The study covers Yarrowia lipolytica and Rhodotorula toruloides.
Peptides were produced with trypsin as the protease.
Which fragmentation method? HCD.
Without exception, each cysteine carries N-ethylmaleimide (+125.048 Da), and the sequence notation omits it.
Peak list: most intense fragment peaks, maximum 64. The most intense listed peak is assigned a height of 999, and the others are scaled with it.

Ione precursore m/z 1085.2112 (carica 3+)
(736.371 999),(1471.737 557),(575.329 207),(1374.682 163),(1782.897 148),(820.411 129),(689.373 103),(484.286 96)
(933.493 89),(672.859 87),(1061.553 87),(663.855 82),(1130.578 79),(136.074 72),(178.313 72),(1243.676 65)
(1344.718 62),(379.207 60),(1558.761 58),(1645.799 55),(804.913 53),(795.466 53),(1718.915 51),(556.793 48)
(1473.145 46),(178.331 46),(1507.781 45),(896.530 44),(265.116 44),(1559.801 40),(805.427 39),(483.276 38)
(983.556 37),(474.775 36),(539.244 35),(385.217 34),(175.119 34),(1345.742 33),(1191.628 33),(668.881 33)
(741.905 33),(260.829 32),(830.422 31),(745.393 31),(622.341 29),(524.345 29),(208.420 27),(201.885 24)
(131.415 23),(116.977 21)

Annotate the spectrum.
175.119  y1
379.207  y3
575.329  y5
689.373  y6
820.411  y7
933.493  y8
1061.553  y9
1374.682  y12
1471.737  y13
736.371  y13²⁺
1558.761  y14
1645.799  y15
385.217  b3
484.286  b4
795.466  b7
896.530  b8
983.556  b9
1130.578  b10
1243.676  b11
622.341  b11²⁺
1344.718  b12
672.859  b12²⁺
1507.781  b13
804.913  b14²⁺
1782.897  b16
483.276  b9-H2O²⁺
556.793  b10-H2O²⁺
663.855  b12-H2O²⁺
745.393  b13-H2O²⁺
265.116  int(TY)
539.244  int(PPSEQ)
136.074  Imm-Y

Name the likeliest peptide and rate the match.
- LRDVPTLTSM(+15.99)LTYTSSPPSEQIMNPVGFR (0.99)

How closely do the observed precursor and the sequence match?
The theoretical value, m/z 1085.2126, yields a relative error of -1.3 ppm.